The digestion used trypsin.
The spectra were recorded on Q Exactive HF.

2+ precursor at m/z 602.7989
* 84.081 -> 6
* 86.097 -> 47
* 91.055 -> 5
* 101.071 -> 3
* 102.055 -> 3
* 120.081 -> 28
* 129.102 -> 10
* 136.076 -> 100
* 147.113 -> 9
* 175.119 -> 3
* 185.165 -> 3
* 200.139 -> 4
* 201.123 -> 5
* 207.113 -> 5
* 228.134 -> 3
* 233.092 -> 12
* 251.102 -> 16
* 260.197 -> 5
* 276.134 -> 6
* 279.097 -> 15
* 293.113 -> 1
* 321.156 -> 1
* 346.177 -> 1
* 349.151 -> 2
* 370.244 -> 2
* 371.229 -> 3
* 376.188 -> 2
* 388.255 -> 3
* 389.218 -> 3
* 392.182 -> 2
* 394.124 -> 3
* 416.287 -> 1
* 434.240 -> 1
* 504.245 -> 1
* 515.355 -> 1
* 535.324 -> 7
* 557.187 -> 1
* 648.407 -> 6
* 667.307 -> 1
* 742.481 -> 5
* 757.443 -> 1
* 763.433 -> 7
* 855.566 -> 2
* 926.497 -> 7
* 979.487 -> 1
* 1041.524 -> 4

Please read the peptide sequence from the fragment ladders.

With m/z 602.7989 and charge 2+, the precursor has a neutral mass of 1203.583 Da.

y fragments, read from the C-terminus, starting with one water and one proton (19.018):
y1 147.113: +128.095 = K
y2 260.197: +113.084 = L/I
y3 388.255: +128.058 = Q
y4 535.324: +147.069 = F
y5 648.407: +113.083 = L/I
y6 763.433: +115.026 = D
y7 926.497: +163.064 = Y
y8 1041.524: +115.027 = D
Remainder from the last y ion to MH+: 163.07 = Y

b series, read from the N-terminus, starting from a proton (1.007):
b2 279.097: +278.090 = a gap that may be D + Y, or F + M, or M + M(+15.99) (this step gives no order)
b4 557.187: +278.090 = a gap that may be D + Y, or F + M, or M + M(+15.99) (this step gives no order)

The peptide assignment is YDYDIFQLK, for which the calculated mass is 1203.581 Da. The masses do not tell L from I, so that choice is not read from the ladders.

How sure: firm
Peak annotations: 84.081: imm(K-NH3) | 86.097: imm(L/I) | 101.071: imm(Q) | 120.081: imm(F) | 129.102: y1-H2O+ | 136.076: imm(Y) | 147.113: y1+ | 251.102: a2+ | 260.197: y2+ | 276.134: int FQ | 279.097: b2+ | 370.244: y3-H2O+ | 371.229: y3-NH3+ | 376.188: int DIF | 388.255: y3+ | 389.218: int IFQ | 392.182: int YDI | 394.124: int DYD | 504.245: int DIFQ | 535.324: y4+ | 557.187: b4+ | 648.407: y5+ | 763.433: y6+ | 926.497: y7+ | 1041.524: y8+